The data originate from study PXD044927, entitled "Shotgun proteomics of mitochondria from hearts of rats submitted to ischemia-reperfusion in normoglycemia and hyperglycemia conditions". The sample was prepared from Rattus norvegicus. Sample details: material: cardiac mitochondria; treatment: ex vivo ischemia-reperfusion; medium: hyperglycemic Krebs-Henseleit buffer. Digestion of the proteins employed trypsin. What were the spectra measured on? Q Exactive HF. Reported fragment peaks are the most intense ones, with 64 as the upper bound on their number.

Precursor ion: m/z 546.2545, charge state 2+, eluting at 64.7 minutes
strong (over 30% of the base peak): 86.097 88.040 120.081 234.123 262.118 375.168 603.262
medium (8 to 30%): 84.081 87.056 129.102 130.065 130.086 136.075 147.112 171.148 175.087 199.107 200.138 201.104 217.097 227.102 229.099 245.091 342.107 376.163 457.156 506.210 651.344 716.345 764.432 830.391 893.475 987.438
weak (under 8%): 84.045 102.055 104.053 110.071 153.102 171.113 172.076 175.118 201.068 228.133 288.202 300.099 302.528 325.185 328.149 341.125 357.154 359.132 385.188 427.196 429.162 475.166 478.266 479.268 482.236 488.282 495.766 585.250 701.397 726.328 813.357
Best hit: NFNLPMC(+125.05)K
Probability: 0.99
Other contenders: -
Calculated mass: 1090.4940 Da
Precursor error: +0.4 ppm
Cleavages seen: 6 of 7
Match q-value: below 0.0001
Source protein: Succinyl-CoA:3-ketoacid coenzyme A transferase 1, mitochondrial (Oxct1, B2GV06)
Residues: 229-236
Protein's organism: Rattus norvegicus
Order taken from the database: N1-F2
Marked peaks:
imm(K-NH3): 84.081
imm(L/I): 86.097
a1: 87.056
imm(M): 104.053
imm(F): 120.081
y1-H2O: 129.102
y1-NH3: 130.086
y1: 147.112
internal-NL-CO: 200.138
internal-PM-CO: 201.104
internal-NL: 228.133
internal-PM: 229.099
a2: 234.123
b2-NH3: 245.091
b2: 262.118
internal-NLP: 325.185
b3-NH3: 359.132
y2: 375.168
b3: 376.163
internal-PMC(+125.05): 457.156
y3: 506.210
y4-H2O: 585.250
y4: 603.262
y5: 716.345
y6-NH3: 813.357
y6: 830.391